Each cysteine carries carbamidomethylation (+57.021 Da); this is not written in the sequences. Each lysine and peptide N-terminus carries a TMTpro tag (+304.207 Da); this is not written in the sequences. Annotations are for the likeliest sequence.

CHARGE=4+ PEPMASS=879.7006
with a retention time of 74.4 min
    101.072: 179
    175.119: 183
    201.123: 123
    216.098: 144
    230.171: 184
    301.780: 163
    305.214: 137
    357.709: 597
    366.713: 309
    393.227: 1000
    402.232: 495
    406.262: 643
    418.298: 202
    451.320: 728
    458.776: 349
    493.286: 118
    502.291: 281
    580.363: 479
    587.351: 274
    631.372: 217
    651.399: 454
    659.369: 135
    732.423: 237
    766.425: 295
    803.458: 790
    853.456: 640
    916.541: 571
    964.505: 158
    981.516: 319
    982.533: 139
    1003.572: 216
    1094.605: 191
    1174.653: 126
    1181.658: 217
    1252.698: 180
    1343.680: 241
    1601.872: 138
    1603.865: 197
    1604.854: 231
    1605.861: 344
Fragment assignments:
101.072	Q immonium
201.123	internal-LS
216.098	internal-SQ
305.214	intact tag
406.262	b1
451.320	y1
580.363	y2
631.372	b3
651.399	y3
732.423	b4
766.425	y4
803.458	b5
853.456	y5
916.541	b6
981.516	y6
1003.572	b7
1094.605	y7
Rank 1: TPQTALSSQVDAVSSEADTAASLQSDAEK
ID confidence: 90%
Mods: only the fixed ones
Calculated monoisotopic mass: 3514.7772 Da
Mass error: -1.1 ppm
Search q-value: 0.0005
Measured neutral mass: 3514.773 Da

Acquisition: Taxonomy: Arabidopsis thaliana. Sample details: material: seedlings; medium: MS solid medium. Peptides were generated by digestion with trypsin. MS/MS on Q Exactive HF, fragmentation by HCD.